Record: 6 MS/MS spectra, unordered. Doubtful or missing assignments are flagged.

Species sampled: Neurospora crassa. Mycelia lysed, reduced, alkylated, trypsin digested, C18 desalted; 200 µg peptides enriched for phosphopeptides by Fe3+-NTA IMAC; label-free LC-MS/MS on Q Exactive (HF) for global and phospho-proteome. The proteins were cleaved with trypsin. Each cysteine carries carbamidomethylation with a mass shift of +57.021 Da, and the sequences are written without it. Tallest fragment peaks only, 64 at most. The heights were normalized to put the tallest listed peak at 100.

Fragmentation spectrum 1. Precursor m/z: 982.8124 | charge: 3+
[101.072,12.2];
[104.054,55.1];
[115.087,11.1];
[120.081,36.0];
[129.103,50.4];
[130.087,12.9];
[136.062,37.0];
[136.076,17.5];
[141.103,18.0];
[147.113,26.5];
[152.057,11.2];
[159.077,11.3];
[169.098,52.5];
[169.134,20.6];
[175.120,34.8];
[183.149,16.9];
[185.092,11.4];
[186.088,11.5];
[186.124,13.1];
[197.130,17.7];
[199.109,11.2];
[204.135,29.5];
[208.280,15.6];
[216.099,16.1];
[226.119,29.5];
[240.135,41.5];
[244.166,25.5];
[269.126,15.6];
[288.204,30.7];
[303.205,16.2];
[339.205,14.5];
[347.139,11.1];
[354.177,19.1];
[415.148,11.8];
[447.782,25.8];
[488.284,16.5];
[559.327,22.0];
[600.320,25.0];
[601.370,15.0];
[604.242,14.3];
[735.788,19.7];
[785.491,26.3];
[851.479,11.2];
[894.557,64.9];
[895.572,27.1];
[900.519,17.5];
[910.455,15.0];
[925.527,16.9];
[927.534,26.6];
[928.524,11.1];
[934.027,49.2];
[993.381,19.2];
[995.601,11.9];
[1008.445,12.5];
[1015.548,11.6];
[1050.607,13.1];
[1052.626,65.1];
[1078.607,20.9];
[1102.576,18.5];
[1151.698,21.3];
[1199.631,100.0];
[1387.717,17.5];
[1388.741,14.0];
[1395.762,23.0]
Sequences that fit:
#1 ANT(+79.97)IRDWATGDGNVDEVGTPQRPIVGK (prob. 90%)
Assignments:
[101.072,12.2] "Q immonium";
[104.054,55.1] "?";
[115.087,11.1] "?";
[120.081,36.0] "?";
[129.103,50.4] "y1-18";
[130.087,12.9] "y1-17";
[136.062,37.0] "?";
[136.076,17.5] "?";
[141.103,18.0] "?";
[147.113,26.5] "y1";
[152.057,11.2] "?";
[159.077,11.3] "?";
[169.098,52.5] "?";
[169.134,20.6] "?";
[175.120,34.8] "?";
[183.149,16.9] "?";
[185.092,11.4] "?";
[186.088,11.5] "b2";
[186.124,13.1] "y2-18";
[197.130,17.7] "?";
[199.109,11.2] "?";
[204.135,29.5] "y2";
[208.280,15.6] "?";
[216.099,16.1] "?";
[226.119,29.5] "?";
[240.135,41.5] "?";
[244.166,25.5] "?";
[269.126,15.6] "b3-98";
[288.204,30.7] "?";
[303.205,16.2] "y3";
[339.205,14.5] "?";
[347.139,11.1] "?";
[354.177,19.1] "?";
[415.148,11.8] "?";
[447.782,25.8] "y8^2";
[488.284,16.5] "?";
[559.327,22.0] "?";
[600.320,25.0] "?";
[601.370,15.0] "?";
[604.242,14.3] "?";
[735.788,19.7] "?";
[785.491,26.3] "?";
[851.479,11.2] "?";
[894.557,64.9] "y8";
[895.572,27.1] "?";
[900.519,17.5] "?";
[910.455,15.0] "b8-98";
[925.527,16.9] "?";
[927.534,26.6] "?";
[928.524,11.1] "?";
[934.027,49.2] "?";
[993.381,19.2] "?";
[995.601,11.9] "y9";
[1008.445,12.5] "b8";
[1015.548,11.6] "?";
[1050.607,13.1] "?";
[1052.626,65.1] "y10";
[1078.607,20.9] "?";
[1102.576,18.5] "?";
[1151.698,21.3] "y11";
[1199.631,100.0] "?";
[1387.717,17.5] "?";
[1388.741,14.0] "?";
[1395.762,23.0] "y13"

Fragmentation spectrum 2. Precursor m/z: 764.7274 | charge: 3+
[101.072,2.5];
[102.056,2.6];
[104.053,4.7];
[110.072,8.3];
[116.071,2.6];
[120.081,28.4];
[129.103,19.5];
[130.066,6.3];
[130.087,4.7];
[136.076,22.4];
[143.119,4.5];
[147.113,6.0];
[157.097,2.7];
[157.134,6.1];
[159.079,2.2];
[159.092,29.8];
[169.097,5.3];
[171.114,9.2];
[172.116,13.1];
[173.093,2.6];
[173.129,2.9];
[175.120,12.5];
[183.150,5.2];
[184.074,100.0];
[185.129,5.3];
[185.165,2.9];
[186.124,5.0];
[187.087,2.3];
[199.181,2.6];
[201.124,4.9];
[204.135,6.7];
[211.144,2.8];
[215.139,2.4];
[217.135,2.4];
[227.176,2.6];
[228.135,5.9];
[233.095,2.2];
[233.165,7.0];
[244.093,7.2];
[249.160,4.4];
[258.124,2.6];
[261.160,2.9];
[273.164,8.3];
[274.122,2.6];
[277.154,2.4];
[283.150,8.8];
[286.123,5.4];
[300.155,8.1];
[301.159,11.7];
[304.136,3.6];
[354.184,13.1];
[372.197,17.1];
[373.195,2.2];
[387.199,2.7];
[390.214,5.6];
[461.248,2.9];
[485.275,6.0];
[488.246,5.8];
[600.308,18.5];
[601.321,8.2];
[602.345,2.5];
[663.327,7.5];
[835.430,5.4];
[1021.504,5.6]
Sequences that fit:
#1 GVDQIIFIASNDAWVMAAWGK (prob. 90%)
Assignments:
[101.072,2.5] "Q immonium";
[102.056,2.6] "?";
[104.053,4.7] "M immonium";
[110.072,8.3] "?";
[116.071,2.6] "?";
[120.081,28.4] "F immonium";
[129.103,19.5] "a2";
[130.066,6.3] "?";
[130.087,4.7] "y1-17";
[136.076,22.4] "?";
[143.119,4.5] "?";
[147.113,6.0] "y1";
[157.097,2.7] "b2";
[157.134,6.1] "?";
[159.079,2.2] "?";
[159.092,29.8] "W immonium";
[169.097,5.3] "?";
[171.114,9.2] "?";
[172.116,13.1] "?";
[173.093,2.6] "?";
[173.129,2.9] "?";
[175.120,12.5] "?";
[183.150,5.2] "?";
[184.074,100.0] "?";
[185.129,5.3] "?";
[185.165,2.9] "?";
[186.124,5.0] "y2-18";
[187.087,2.3] "?";
[199.181,2.6] "?";
[201.124,4.9] "?";
[204.135,6.7] "y2";
[211.144,2.8] "?";
[215.139,2.4] "?";
[217.135,2.4] "?";
[227.176,2.6] "?";
[228.135,5.9] "?";
[233.095,2.2] "?";
[233.165,7.0] "?";
[244.093,7.2] "?";
[249.160,4.4] "?";
[258.124,2.6] "?";
[261.160,2.9] "?";
[273.164,8.3] "?";
[274.122,2.6] "int(MAA)";
[277.154,2.4] "?";
[283.150,8.8] "?";
[286.123,5.4] "?";
[300.155,8.1] "?";
[301.159,11.7] "?";
[304.136,3.6] "?";
[354.184,13.1] "?";
[372.197,17.1] "?";
[373.195,2.2] "?";
[387.199,2.7] "?";
[390.214,5.6] "y3";
[461.248,2.9] "y4";
[485.275,6.0] "?";
[488.246,5.8] "?";
[600.308,18.5] "?";
[601.321,8.2] "?";
[602.345,2.5] "?";
[663.327,7.5] "y6";
[835.430,5.4] "?";
[1021.504,5.6] "?"

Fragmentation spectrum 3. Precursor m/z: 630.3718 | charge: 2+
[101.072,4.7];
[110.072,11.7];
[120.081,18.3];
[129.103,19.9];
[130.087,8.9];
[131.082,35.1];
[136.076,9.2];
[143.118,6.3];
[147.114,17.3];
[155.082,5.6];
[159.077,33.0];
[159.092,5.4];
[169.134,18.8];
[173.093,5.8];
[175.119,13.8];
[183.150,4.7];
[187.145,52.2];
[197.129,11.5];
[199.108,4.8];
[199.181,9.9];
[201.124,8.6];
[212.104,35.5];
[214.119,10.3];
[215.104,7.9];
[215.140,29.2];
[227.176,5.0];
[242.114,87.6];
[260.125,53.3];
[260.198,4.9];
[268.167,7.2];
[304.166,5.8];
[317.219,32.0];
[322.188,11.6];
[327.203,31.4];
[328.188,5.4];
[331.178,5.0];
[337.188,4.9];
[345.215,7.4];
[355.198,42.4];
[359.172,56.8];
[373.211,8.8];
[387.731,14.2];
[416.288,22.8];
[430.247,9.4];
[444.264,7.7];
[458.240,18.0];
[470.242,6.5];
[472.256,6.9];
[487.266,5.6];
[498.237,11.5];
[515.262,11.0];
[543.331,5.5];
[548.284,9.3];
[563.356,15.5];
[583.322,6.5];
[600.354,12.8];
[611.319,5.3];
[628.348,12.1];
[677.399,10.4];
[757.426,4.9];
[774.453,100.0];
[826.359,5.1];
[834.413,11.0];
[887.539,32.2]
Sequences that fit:
#1 SATILPNFVGLK (prob. 99%)
Assignments:
[101.072,4.7] "?";
[110.072,11.7] "?";
[120.081,18.3] "F immonium";
[129.103,19.9] "y1-18";
[130.087,8.9] "y1-17";
[131.082,35.1] "a2";
[136.076,9.2] "?";
[143.118,6.3] "?";
[147.114,17.3] "y1";
[155.082,5.6] "int(AT-18)";
[159.077,33.0] "b2";
[159.092,5.4] "?";
[169.134,18.8] "?";
[173.093,5.8] "int(AT)";
[175.119,13.8] "?";
[183.150,4.7] "?";
[187.145,52.2] "int(TI-28)";
[197.129,11.5] "int(TI-18)";
[199.108,4.8] "?";
[199.181,9.9] "int(IL-28)";
[201.124,8.6] "?";
[212.104,35.5] "int(PN)";
[214.119,10.3] "?";
[215.104,7.9] "?";
[215.140,29.2] "int(TI)";
[227.176,5.0] "int(IL)";
[242.114,87.6] "b3-18";
[260.125,53.3] "b3";
[260.198,4.9] "y2";
[268.167,7.2] "?";
[304.166,5.8] "int(FVG)";
[317.219,32.0] "y3";
[322.188,11.6] "?";
[327.203,31.4] "?";
[328.188,5.4] "?";
[331.178,5.0] "?";
[337.188,4.9] "?";
[345.215,7.4] "a4";
[355.198,42.4] "b4-18";
[359.172,56.8] "int(PNF)";
[373.211,8.8] "b4";
[387.731,14.2] "y7^2";
[416.288,22.8] "y4";
[430.247,9.4] "?";
[444.264,7.7] "?";
[458.240,18.0] "int(PNFV)";
[470.242,6.5] "?";
[472.256,6.9] "int(LPNF)";
[487.266,5.6] "?";
[498.237,11.5] "?";
[515.262,11.0] "int(PNFVG)";
[543.331,5.5] "?";
[548.284,9.3] "?";
[563.356,15.5] "y5";
[583.322,6.5] "?";
[600.354,12.8] "?";
[611.319,5.3] "?";
[628.348,12.1] "int(PNFVGL)";
[677.399,10.4] "y6";
[757.426,4.9] "y7-17";
[774.453,100.0] "y7";
[826.359,5.1] "?";
[834.413,11.0] "?";
[887.539,32.2] "y8"

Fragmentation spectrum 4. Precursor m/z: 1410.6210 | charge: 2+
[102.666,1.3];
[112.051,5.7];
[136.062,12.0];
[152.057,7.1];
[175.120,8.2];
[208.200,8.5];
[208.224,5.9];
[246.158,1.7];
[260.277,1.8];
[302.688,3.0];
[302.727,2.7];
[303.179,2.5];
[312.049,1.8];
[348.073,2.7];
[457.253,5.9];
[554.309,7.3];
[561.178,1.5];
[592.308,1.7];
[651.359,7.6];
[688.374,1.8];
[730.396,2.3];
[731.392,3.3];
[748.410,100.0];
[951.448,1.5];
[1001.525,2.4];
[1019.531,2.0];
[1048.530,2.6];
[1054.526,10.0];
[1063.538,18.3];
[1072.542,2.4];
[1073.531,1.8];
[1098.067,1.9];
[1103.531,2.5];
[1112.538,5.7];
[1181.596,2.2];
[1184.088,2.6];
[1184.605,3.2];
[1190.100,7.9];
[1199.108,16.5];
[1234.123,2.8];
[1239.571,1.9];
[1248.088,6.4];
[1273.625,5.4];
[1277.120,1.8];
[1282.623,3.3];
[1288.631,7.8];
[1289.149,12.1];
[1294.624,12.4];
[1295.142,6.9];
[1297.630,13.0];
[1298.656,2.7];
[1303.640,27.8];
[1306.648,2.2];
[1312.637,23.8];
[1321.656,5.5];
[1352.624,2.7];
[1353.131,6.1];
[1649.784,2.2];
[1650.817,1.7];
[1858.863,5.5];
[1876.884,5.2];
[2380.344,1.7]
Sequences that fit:
#1 ASS(+79.97)PSSPPAGGSTGVSSARPSS(+79.97)PPPPGGAR (prob. 25%)
#2 ASS(+79.97)PSSPPAGGSTGVSS(+79.97)ARPSSPPPPGGAR (prob. 20%)
#3 ASS(+79.97)PSSPPAGGSTGVS(+79.97)SARPSSPPPPGGAR (prob. 15%)
#4 ASS(+79.97)PSSPPAGGS(+79.97)TGVSSARPSSPPPPGGAR (prob. 10%)
The fragments leave the site open.
Assignments (first sequence):
[102.666,1.3] "?";
[112.051,5.7] "?";
[136.062,12.0] "?";
[152.057,7.1] "?";
[175.120,8.2] "y1";
[208.200,8.5] "?";
[208.224,5.9] "?";
[246.158,1.7] "y2";
[260.277,1.8] "?";
[302.688,3.0] "?";
[302.727,2.7] "?";
[303.179,2.5] "y3";
[312.049,1.8] "?";
[348.073,2.7] "?";
[457.253,5.9] "y5";
[554.309,7.3] "y6";
[561.178,1.5] "?";
[592.308,1.7] "?";
[651.359,7.6] "y7";
[688.374,1.8] "?";
[730.396,2.3] "?";
[731.392,3.3] "y8-17";
[748.410,100.0] "y8";
[951.448,1.5] "y20^2";
[1001.525,2.4] "y11-98";
[1019.531,2.0] "?";
[1048.530,2.6] "?";
[1054.526,10.0] "?";
[1063.538,18.3] "y24-98^2";
[1072.542,2.4] "?";
[1073.531,1.8] "?";
[1098.067,1.9] "?";
[1103.531,2.5] "y24-18^2";
[1112.538,5.7] "y24^2";
[1181.596,2.2] "?";
[1184.088,2.6] "?";
[1184.605,3.2] "?";
[1190.100,7.9] "?";
[1199.108,16.5] "y27-98^2";
[1234.123,2.8] "?";
[1239.571,1.9] "y27-17^2";
[1248.088,6.4] "y27^2";
[1273.625,5.4] "?";
[1277.120,1.8] "?";
[1282.623,3.3] "y28-98^2";
[1288.631,7.8] "?";
[1289.149,12.1] "?";
[1294.624,12.4] "?";
[1295.142,6.9] "?";
[1297.630,13.0] "?";
[1298.656,2.7] "?";
[1303.640,27.8] "?";
[1306.648,2.2] "?";
[1312.637,23.8] "?";
[1321.656,5.5] "?";
[1352.624,2.7] "?";
[1353.131,6.1] "?";
[1649.784,2.2] "?";
[1650.817,1.7] "?";
[1858.863,5.5] "?";
[1876.884,5.2] "?";
[2380.344,1.7] "?"

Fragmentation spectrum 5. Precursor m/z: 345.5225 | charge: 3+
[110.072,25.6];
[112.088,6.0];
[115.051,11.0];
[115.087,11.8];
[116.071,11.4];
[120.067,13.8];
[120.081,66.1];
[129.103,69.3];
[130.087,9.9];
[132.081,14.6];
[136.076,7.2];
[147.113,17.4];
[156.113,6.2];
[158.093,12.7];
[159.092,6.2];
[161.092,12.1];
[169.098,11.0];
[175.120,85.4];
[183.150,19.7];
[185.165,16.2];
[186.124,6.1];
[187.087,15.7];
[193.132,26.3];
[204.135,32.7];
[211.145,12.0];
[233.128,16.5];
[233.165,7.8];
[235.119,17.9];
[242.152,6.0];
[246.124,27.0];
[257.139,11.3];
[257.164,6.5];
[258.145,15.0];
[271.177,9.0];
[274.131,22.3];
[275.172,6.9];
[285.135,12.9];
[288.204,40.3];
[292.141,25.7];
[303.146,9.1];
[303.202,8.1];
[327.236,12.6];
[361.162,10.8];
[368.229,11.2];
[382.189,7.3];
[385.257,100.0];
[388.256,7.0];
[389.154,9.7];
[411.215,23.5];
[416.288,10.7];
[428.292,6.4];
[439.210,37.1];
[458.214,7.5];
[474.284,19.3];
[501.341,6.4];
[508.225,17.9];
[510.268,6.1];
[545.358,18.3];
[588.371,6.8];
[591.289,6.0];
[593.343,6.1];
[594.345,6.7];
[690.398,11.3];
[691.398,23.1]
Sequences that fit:
#1 GPHFPNPLR (prob. 99%)
Assignments:
[110.072,25.6] "H immonium";
[112.088,6.0] "R-17 immonium";
[115.051,11.0] "?";
[115.087,11.8] "?";
[116.071,11.4] "?";
[120.067,13.8] "?";
[120.081,66.1] "F immonium";
[129.103,69.3] "?";
[130.087,9.9] "?";
[132.081,14.6] "?";
[136.076,7.2] "?";
[147.113,17.4] "?";
[156.113,6.2] "?";
[158.093,12.7] "y1-17";
[159.092,6.2] "?";
[161.092,12.1] "?";
[169.098,11.0] "?";
[175.120,85.4] "y1";
[183.150,19.7] "int(PL-28)";
[185.165,16.2] "?";
[186.124,6.1] "?";
[187.087,15.7] "?";
[193.132,26.3] "y3^2";
[204.135,32.7] "?";
[211.145,12.0] "int(PL)";
[233.128,16.5] "?";
[233.165,7.8] "?";
[235.119,17.9] "int(PH)";
[242.152,6.0] "?";
[246.124,27.0] "?";
[257.139,11.3] "int(HF-28)";
[257.164,6.5] "?";
[258.145,15.0] "?";
[271.177,9.0] "y2-17";
[274.131,22.3] "b3-18";
[275.172,6.9] "?";
[285.135,12.9] "int(HF)";
[288.204,40.3] "y2";
[292.141,25.7] "b3";
[303.146,9.1] "?";
[303.202,8.1] "?";
[327.236,12.6] "?";
[361.162,10.8] "?";
[368.229,11.2] "y3-17";
[382.189,7.3] "int(PHF)";
[385.257,100.0] "y3";
[388.256,7.0] "?";
[389.154,9.7] "?";
[411.215,23.5] "a4";
[416.288,10.7] "?";
[428.292,6.4] "?";
[439.210,37.1] "b4";
[458.214,7.5] "?";
[474.284,19.3] "?";
[501.341,6.4] "?";
[508.225,17.9] "?";
[510.268,6.1] "?";
[545.358,18.3] "?";
[588.371,6.8] "?";
[591.289,6.0] "?";
[593.343,6.1] "?";
[594.345,6.7] "?";
[690.398,11.3] "?";
[691.398,23.1] "?"

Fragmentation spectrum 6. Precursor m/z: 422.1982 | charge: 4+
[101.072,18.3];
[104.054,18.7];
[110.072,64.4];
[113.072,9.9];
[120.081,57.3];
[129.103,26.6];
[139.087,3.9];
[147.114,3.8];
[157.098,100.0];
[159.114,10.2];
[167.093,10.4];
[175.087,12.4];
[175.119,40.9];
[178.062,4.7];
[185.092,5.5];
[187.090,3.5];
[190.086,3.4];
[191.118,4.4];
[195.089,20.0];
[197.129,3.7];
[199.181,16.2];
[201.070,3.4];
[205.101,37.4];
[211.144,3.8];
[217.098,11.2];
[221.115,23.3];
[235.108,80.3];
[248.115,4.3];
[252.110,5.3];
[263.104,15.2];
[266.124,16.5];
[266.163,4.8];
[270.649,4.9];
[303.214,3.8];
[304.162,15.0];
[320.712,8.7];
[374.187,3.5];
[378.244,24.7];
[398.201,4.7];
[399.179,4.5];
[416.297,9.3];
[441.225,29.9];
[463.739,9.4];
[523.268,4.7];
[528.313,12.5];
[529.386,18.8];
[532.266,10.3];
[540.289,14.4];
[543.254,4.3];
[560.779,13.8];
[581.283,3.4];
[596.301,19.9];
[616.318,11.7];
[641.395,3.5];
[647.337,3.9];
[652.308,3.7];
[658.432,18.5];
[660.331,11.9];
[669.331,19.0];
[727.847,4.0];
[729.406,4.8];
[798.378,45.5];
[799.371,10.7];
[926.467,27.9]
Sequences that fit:
#1 TMDFAGHKEEVHER (prob. 99%)
Assignments:
[101.072,18.3] "?";
[104.054,18.7] "M immonium";
[110.072,64.4] "H immonium";
[113.072,9.9] "?";
[120.081,57.3] "F immonium";
[129.103,26.6] "?";
[139.087,3.9] "?";
[147.114,3.8] "?";
[157.098,100.0] "?";
[159.114,10.2] "?";
[167.093,10.4] "int(GH-28)";
[175.087,12.4] "?";
[175.119,40.9] "y1";
[178.062,4.7] "?";
[185.092,5.5] "?";
[187.090,3.5] "?";
[190.086,3.4] "?";
[191.118,4.4] "?";
[195.089,20.0] "int(GH)";
[197.129,3.7] "?";
[199.181,16.2] "?";
[201.070,3.4] "?";
[205.101,37.4] "a2";
[211.144,3.8] "?";
[217.098,11.2] "?";
[221.115,23.3] "y3^2";
[235.108,80.3] "int(DF-28)";
[248.115,4.3] "?";
[252.110,5.3] "?";
[263.104,15.2] "int(DF)";
[266.124,16.5] "int(AGH)";
[266.163,4.8] "int(HK)";
[270.649,4.9] "y4^2";
[303.214,3.8] "?";
[304.162,15.0] "y2";
[320.712,8.7] "?";
[374.187,3.5] "y9^3";
[378.244,24.7] "?";
[398.201,4.7] "?";
[399.179,4.5] "?";
[416.297,9.3] "?";
[441.225,29.9] "y3";
[463.739,9.4] "y7^2";
[523.268,4.7] "y4-17";
[528.313,12.5] "?";
[529.386,18.8] "?";
[532.266,10.3] "y8^2";
[540.289,14.4] "y4";
[543.254,4.3] "?";
[560.779,13.8] "y9^2";
[581.283,3.4] "?";
[596.301,19.9] "y10^2";
[616.318,11.7] "?";
[641.395,3.5] "?";
[647.337,3.9] "?";
[652.308,3.7] "y5-17";
[658.432,18.5] "?";
[660.331,11.9] "?";
[669.331,19.0] "y5";
[727.847,4.0] "?";
[729.406,4.8] "?";
[798.378,45.5] "y6";
[799.371,10.7] "?";
[926.467,27.9] "y7"